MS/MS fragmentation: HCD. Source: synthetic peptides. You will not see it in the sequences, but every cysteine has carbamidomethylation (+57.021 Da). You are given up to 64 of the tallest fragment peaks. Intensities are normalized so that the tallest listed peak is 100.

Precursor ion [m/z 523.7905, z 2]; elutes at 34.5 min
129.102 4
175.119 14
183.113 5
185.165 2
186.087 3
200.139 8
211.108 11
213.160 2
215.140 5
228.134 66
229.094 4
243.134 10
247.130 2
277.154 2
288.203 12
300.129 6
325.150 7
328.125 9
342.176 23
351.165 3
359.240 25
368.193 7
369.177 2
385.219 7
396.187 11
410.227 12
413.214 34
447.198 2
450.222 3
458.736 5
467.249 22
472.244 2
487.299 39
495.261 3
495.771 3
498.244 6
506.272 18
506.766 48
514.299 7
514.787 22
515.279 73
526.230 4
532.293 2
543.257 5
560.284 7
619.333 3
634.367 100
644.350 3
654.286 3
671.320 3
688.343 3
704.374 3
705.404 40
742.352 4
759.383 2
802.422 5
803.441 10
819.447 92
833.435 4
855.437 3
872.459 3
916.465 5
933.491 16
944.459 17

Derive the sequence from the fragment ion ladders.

The uncharged mass of the precursor at m/z 523.7905 (2+) is 1045.566 Da.

y ions read from the C-terminal end; the starting point is water plus a proton (19.018):
y1 175.119: +156.101 = R
y2 288.203: +113.084 = L/I
y3 359.240: +71.037 = A
y4 487.299: +128.059 = Q
y5 634.367: +147.068 = F
y6 705.404: +71.037 = A
y7 819.447: +114.043 = N
y8 933.491: +114.044 = N
The gap from the last y ion to the whole peptide (MH+) is 113.08, which corresponds to L/I

b ions: N-terminus first, starting mass one proton (1.007):
b2 228.134: +227.127 = a gap, perhaps A + R, or L/I + N, or Q + V
b3 342.176: +114.042 = N
b4 413.214: +71.038 = A
b5 560.284: +147.070 = F
b6 688.343: +128.059 = Q
b7 759.383: +71.040 = A
b8 872.459: +113.076 = L/I
MH+ - H2O - last b ion: 156.10 = R

Match: LNNAFQALR, calculated mass 1045.567 Da. The steps do not tell L from I, so the letters chosen there are not shown by the ladders.

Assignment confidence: confident
Interpreted peaks:
y1 +R	175.119
y2 +L	288.203
y3 +A	359.240
y4 +Q	487.299
y5 +F	634.367
y6 +A	705.404
y7 +N	819.447
y7++	410.227
y8 +N	933.491
y8++	467.249
b2 +LN	228.134
b3 +N	342.176
b4 +A	413.214
b5 +F	560.284
b6 +Q	688.343
b7 +A	759.383
b8 +L	872.459
y7-NH3	802.422
y8-NH3	916.465
y8-NH3++	458.736
b2-NH3	211.108
b3-NH3	325.150
b4-NH3	396.187
b5-NH3	543.257
b6-NH3	671.320
b7-NH3	742.352
b8-NH3	855.437
a2	200.139
a4	385.219
p-H2O++	514.787
p-NH3++	515.279
int(NA)	186.087
int(NN)	229.094
int(NNA)	300.129
int(NNAF)	447.198